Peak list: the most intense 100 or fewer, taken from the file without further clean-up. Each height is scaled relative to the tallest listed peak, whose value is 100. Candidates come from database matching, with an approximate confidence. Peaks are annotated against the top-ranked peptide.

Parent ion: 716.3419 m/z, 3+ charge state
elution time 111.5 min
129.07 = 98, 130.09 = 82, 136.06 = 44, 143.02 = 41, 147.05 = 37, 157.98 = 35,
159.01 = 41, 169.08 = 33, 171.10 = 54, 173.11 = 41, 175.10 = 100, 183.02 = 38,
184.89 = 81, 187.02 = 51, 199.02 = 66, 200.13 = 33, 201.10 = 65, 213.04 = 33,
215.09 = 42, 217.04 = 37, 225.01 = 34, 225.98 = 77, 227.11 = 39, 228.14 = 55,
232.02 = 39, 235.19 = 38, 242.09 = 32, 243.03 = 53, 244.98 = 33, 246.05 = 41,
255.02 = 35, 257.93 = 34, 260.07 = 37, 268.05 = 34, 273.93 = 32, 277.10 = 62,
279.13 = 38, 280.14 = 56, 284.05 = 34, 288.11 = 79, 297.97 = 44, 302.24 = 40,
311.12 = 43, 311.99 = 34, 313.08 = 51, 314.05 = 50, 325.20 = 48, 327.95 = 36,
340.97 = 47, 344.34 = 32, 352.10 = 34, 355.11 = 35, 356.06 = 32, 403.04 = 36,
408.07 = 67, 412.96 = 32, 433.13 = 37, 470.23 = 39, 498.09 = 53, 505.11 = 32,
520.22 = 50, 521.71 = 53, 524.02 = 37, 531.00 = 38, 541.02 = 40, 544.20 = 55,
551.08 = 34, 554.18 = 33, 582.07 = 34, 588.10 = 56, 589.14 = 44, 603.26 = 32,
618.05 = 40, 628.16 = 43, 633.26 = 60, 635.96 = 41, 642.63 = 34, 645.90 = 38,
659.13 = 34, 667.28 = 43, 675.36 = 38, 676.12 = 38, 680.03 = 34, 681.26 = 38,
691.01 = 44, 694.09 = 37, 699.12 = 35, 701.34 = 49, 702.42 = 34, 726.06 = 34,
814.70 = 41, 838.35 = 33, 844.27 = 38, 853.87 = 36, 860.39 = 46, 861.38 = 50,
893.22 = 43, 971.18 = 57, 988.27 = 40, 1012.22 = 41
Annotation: y1 175.10; b2 277.10; y2 288.11; b3 408.07; b4 505.11; y5 633.26; b12^2 701.34; y7 860.39
Sequences that fit:
1. M(ox)EMPSTPQQLQNLTEDIR, probability 80%
2. MEM(ox)PSTPQQLQNLTEDIR, probability 10%
The site of the modification is ambiguous.
Source protein: Laminin subunit beta-1 (LAMB1, P07942); Position in protein: 1531-1548; Organism: Homo sapiens; Measured neutral mass: 2146.004 Da

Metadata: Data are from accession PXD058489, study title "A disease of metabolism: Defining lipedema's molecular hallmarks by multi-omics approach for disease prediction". The sample derives from Homo sapiens. Sample details: run type: fraction series; material: subcutaneous adipose tissue; fraction: gel slice 1. The digesting enzyme was trypsin. The spectra were recorded on Orbitrap Fusion Lumos. Expect fragment mass errors of up to 0.5 m/z.